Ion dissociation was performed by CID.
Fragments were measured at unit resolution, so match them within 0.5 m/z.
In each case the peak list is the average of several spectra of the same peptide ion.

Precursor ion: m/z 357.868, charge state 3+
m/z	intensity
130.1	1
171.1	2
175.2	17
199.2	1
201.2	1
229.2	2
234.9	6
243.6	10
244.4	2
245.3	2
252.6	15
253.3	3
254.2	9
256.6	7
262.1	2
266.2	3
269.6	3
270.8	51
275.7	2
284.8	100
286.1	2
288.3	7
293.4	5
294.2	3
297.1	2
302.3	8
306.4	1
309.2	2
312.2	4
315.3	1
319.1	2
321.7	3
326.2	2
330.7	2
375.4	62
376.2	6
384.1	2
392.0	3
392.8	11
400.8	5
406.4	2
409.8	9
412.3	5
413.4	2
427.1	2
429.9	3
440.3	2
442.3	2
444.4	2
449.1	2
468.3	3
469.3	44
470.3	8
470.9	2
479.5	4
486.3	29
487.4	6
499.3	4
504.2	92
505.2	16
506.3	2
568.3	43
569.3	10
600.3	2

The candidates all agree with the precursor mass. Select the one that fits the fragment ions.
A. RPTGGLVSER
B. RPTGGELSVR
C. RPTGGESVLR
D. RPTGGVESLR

(D)
Matched ions (b and y): 10 for A, 9 for B, 11 for C and 16 for D.

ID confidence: confident, 99%
What each peak is:
ion	m/z
b6²⁺	284.8
y4	504.2
y3	375.4
b5	469.3
b6	568.3
y4-H2O	486.3
y1	175.2
y4 M+1	505.2
y4²⁺	252.6
b8²⁺	392.8
b6 M+1	569.3
b2	254.2
y8²⁺	409.8
y5²⁺	302.3
b5 M+1	470.3
y2	288.3
y3 M+1	376.2
b4	412.3
b4 M+1	413.4